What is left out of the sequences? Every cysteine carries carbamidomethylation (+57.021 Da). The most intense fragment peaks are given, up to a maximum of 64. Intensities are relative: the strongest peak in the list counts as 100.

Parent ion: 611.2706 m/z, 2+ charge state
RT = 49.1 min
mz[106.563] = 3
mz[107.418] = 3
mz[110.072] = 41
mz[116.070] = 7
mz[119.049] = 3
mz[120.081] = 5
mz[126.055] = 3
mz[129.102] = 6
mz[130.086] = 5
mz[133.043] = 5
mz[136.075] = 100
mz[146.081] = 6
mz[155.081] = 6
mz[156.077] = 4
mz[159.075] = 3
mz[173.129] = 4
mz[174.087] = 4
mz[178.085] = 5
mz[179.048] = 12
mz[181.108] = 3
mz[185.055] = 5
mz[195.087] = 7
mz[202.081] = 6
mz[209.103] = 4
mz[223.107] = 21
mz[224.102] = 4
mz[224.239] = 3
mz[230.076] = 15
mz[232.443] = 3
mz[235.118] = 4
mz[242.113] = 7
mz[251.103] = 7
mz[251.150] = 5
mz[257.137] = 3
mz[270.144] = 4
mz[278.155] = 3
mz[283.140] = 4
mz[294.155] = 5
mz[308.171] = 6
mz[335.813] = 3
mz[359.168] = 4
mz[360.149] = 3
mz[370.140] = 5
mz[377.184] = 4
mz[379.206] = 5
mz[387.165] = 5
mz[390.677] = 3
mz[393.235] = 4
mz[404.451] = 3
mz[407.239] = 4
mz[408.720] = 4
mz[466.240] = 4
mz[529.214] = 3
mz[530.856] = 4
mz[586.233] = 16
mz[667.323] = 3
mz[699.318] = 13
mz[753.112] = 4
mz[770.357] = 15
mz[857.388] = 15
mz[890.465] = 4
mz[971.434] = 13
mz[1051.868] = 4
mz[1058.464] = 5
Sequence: YSNSALGHVNC (very strong, 99%)
Modified residues: only the fixed ones
Molecular formula: C50H76N16O18S
Calculated mass: 1220.5244 Da
Mass error: +1.8 ppm
Matched intensity: 63%
Source protein: Reticulon-4 (RTN4, Q9NQC3)
Location: 1091-1101
Precursor neutral mass: 1220.527 Da
Stretches of unproven order: H8-N10
Peaks accounted for:
mz[106.563] = 3 unknown
mz[107.418] = 3 unknown
mz[110.072] = 41 H immonium
mz[116.070] = 7 unknown
mz[119.049] = 3 unknown
mz[120.081] = 5 unknown
mz[126.055] = 3 unknown
mz[129.102] = 6 unknown
mz[130.086] = 5 unknown
mz[133.043] = 5 C(cam) immonium
mz[136.075] = 100 Y immonium
mz[146.081] = 6 unknown
mz[155.081] = 6 unknown
mz[156.077] = 4 unknown
mz[159.075] = 3 internal SA
mz[173.129] = 4 unknown
mz[174.087] = 4 internal SN-28
mz[178.085] = 5 unknown
mz[179.048] = 12 y1
mz[181.108] = 3 unknown
mz[185.055] = 5 unknown
mz[195.087] = 7 internal GH
mz[202.081] = 6 internal SN
mz[209.103] = 4 unknown
mz[223.107] = 21 a2
mz[224.102] = 4 unknown
mz[224.239] = 3 unknown
mz[230.076] = 15 unknown
mz[232.443] = 3 unknown
mz[235.118] = 4 unknown
mz[242.113] = 7 unknown
mz[251.103] = 7 b2
mz[251.150] = 5 unknown
mz[257.137] = 3 unknown
mz[270.144] = 4 unknown
mz[278.155] = 3 unknown
mz[283.140] = 4 unknown
mz[294.155] = 5 internal GHV
mz[308.171] = 6 internal LGH
mz[335.813] = 3 unknown
mz[359.168] = 4 unknown
mz[360.149] = 3 internal SNSA
mz[370.140] = 5 unknown
mz[377.184] = 4 unknown
mz[379.206] = 5 internal ALGH
mz[387.165] = 5 unknown
mz[390.677] = 3 unknown
mz[393.235] = 4 unknown
mz[404.451] = 3 unknown
mz[407.239] = 4 internal LGHV
mz[408.720] = 4 unknown
mz[466.240] = 4 unknown
mz[529.214] = 3 y4
mz[530.856] = 4 unknown
mz[586.233] = 16 y5
mz[667.323] = 3 unknown
mz[699.318] = 13 y6
mz[753.112] = 4 unknown
mz[770.357] = 15 y7
mz[857.388] = 15 y8
mz[890.465] = 4 unknown
mz[971.434] = 13 y9
mz[1051.868] = 4 unknown
mz[1058.464] = 5 y10

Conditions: The sample comes from Homo sapiens. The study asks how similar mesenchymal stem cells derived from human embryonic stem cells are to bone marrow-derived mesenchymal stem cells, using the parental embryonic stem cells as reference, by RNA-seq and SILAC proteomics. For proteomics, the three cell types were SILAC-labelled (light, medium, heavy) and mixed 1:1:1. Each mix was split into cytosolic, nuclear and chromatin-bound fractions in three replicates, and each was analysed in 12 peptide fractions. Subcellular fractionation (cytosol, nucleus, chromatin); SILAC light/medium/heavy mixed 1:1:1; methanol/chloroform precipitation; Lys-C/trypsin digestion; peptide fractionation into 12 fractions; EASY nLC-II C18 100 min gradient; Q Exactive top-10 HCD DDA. Recorded for this sample: material: cultured cells; method: SILAC triplex (light, medium, heavy), Q Exactive HCD DDA; mixed cell types: embryonic stem cells, embryonic stem cell-derived MSC, bone marrow-derived MSC; extract: cytosolic protein fraction; fraction: 8. Ion dissociation was performed by HCD.